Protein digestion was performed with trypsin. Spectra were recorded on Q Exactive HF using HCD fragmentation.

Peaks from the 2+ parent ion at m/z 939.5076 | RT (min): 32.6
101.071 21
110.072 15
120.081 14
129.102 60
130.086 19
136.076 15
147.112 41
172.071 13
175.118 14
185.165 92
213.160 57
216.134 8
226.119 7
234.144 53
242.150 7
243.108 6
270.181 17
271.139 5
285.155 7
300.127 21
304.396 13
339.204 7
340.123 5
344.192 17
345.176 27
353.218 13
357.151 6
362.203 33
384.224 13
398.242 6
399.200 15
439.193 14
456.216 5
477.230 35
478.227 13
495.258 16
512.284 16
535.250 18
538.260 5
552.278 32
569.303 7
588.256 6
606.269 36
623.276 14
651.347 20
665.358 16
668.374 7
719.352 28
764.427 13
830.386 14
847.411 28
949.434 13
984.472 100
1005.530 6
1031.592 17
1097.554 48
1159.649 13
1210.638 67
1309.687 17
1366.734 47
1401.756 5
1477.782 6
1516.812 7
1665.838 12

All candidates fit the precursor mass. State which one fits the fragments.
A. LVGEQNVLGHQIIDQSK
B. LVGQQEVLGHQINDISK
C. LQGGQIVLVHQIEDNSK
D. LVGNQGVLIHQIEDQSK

Candidate D.

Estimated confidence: near certain, 99%
Explained peaks: 101.071 -> imm. Q | 110.072 -> imm. H | 129.102 -> y1-H2O | 130.086 -> y1-NH3 | 147.112 -> y1 | 172.071 -> int(GN) | 185.165 -> a2 | 213.160 -> b2 | 216.134 -> y2-H2O | 234.144 -> y2 | 242.150 -> int(QI) | 243.108 -> int(NQ) | 270.181 -> b3 | 271.139 -> int(VGN) | 285.155 -> int(QGV) | 300.127 -> int(GNQ) | 344.192 -> y3-H2O | 345.176 -> y3-NH3 | 357.151 -> int(GNQG) | 362.203 -> y3 | 384.224 -> b4 | 398.242 -> int(QGVL) | 399.200 -> int(VGNQ) | 477.230 -> y4 | 495.258 -> b5-NH3 | 512.284 -> b5 | 552.278 -> b6-NH3 | 569.303 -> b6 | 588.256 -> y5-H2O | 606.269 -> y5 | 651.347 -> b7-NH3 | 668.374 -> b7 | 719.352 -> y6 | 764.427 -> b8-NH3 | 830.386 -> y7-NH3 | 847.411 -> y7 | 984.472 -> y8 | 1031.592 -> b10 | 1097.554 -> y9 | 1159.649 -> b11 | 1210.638 -> y10 | 1309.687 -> y11 | 1366.734 -> y12 | 1477.782 -> y13-NH3 | 1516.812 -> b14 | 1665.838 -> y15